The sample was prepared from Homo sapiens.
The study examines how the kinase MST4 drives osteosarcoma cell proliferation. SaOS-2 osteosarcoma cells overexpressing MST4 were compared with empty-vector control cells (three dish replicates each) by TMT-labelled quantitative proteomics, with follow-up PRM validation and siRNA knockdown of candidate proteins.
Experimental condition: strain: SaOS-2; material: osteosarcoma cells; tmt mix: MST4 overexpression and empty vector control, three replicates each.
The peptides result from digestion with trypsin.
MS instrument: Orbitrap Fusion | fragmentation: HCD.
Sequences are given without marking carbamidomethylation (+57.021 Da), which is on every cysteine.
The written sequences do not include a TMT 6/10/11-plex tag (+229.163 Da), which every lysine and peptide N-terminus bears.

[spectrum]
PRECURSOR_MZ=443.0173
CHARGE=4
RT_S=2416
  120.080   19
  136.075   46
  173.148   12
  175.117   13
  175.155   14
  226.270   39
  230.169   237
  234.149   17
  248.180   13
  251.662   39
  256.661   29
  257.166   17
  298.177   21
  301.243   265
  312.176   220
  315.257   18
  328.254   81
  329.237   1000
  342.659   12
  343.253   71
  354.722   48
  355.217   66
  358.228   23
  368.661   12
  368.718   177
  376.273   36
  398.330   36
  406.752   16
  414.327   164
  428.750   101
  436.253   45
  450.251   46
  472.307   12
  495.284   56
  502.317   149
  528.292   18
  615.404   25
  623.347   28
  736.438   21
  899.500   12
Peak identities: {"y1 +K": 376.27, "y3 +GS(-18.01)": 502.32, "y3^2": 251.66, "y4 +L": 615.40, "b1 +Q": 358.23, "b2 +H": 495.28, "b3 +Q": 623.35, "b3^2": 312.18, "b4 +L": 736.44, "b4^2": 368.72, "b5 +Y": 899.50, "b5^2": 450.25, "b7^2 +VG": 528.29, "imm(Y)": 136.08, "cleaved tag": 230.17}
Best match: QHQLYVGVLGS(-18.01)K [90%]
Chemical formula: C76[13C]8H135N19[15N]2O20; Error: -0.0 ppm; Share of listed intensity explained: 35%; Backbone bonds with an ion: 9 of 11; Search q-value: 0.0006; Protein match: N(G),N(G)-dimethylarginine dimethylaminohydrolase 1 (DDAH1, O94760); Species: Homo sapiens; Stretches of unproven order: V6-G7, G10-S11